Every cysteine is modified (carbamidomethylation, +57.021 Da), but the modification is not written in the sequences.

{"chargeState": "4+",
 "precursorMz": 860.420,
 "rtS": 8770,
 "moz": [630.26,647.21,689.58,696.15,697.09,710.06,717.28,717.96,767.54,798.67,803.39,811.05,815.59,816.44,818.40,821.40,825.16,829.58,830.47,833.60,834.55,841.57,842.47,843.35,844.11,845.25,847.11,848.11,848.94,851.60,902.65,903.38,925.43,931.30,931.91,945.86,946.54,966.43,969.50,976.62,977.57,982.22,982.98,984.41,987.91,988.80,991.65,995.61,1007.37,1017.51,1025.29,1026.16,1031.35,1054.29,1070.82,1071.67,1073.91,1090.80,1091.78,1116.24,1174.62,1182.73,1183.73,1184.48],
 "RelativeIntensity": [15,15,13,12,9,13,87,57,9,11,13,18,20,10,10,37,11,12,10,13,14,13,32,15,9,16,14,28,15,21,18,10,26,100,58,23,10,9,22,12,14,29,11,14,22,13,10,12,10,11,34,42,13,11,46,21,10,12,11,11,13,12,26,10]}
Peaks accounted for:
1026.16  y18²⁺
821.40  y22³⁺
647.21  b6
977.57  b9 +SQD
717.28  b7-NH3
Suggested sequence: GQYQGLSQDPNSLSN[Deamidated]LDQDLPNNMIHQVAIK
Match confidence: very weak, 25%
Not ruled out: GQYQGLSQDPNSLSNLDQDLPNN[Deamidated]MIHQVAIK [very weak, 15%]; GQYQGLSQDPNSLSNLDQDLPN[Deamidated]NMIHQVAIK [very weak, 15%]; GQYQGLSQDPNSLSNLDQ[Deamidated]DLPNNMIHQVAIK [very weak, 10%]
Precursor neutral mass: 3437.651 Da

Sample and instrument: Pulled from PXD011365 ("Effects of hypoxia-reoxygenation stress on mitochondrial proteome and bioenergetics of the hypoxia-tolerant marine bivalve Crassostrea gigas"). The sample was prepared from Magallana gigas. Enzyme: trypsin. Fragmentation = CID. Fragments were measured at unit resolution, so match them within 0.5 m/z.